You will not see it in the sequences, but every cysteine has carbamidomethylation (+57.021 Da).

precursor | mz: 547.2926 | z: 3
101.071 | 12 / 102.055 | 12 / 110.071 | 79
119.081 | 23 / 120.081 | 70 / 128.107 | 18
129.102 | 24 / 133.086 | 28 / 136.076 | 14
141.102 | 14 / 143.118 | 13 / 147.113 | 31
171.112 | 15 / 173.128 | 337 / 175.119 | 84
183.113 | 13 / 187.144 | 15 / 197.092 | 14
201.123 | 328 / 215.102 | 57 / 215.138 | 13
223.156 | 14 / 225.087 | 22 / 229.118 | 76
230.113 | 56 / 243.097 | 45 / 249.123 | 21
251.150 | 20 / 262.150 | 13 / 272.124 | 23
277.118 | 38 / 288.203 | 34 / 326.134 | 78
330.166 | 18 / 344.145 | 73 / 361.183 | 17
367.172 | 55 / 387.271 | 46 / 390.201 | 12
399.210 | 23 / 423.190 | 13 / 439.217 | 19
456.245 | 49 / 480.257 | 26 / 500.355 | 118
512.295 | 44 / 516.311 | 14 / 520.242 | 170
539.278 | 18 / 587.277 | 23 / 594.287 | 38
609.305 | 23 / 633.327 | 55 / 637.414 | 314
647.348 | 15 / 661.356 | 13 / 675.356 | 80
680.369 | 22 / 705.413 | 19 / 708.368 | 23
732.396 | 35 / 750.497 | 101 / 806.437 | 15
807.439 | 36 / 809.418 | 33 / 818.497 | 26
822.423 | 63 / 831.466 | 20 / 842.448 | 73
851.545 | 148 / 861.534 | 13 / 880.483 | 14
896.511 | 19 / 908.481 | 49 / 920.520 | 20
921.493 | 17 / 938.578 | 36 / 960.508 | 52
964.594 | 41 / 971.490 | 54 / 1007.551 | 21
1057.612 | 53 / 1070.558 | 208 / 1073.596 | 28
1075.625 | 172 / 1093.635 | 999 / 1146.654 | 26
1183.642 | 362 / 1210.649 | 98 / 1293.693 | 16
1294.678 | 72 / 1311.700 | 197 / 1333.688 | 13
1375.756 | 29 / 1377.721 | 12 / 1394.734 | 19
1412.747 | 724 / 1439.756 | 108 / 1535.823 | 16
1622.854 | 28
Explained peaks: imm Q = 101.07; imm E = 102.06; imm H = 110.07; y1-H2O = 129.10; y1 = 147.11; a2 = 173.13; b2-H2O = 183.11; b2 = 201.12; internal TQH = 367.17; y3 = 423.19; y4-CH4SO = 456.25; internal ITQH = 480.26; y4 = 520.24; y5 = 633.33; b6 = 680.37; y6 = 732.40; b7 = 809.42; y7 = 831.47; a8 = 880.48; y8-CH4SO = 896.51; b8 = 908.48; y8 = 960.51; b9 = 1007.55; y9 = 1073.60; y10-CH4SO = 1146.65; y10 = 1210.65; y12-CH4SO = 1375.76; y12 = 1439.76; y13-NH3 = 1535.82
Candidates: {"SITQHIEVVLPM[+15.9949]EK": 0.90}
Modifications: oxidation on M12; Molecular formula: C72H122N18O23S; Precursor mass error: -5.6 ppm; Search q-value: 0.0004; Order taken from the database: S1-I2, T3-Q4, M12-E13

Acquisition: Sample: Nicotiana benthamiana. Recorded for this sample: material: leaf nuclear fractions and isolated Cajal bodies; extract: fluorescence-activated sorted nuclei and particles, crosslink reversed; method: label-free, Orbitrap Exploris 480, top20 HCD; pooled peak list. Enzymatic digestion was performed using trypsin. The peak lists were processed by MaxQuant, which moves fragments of known charge to their 1+ m/z.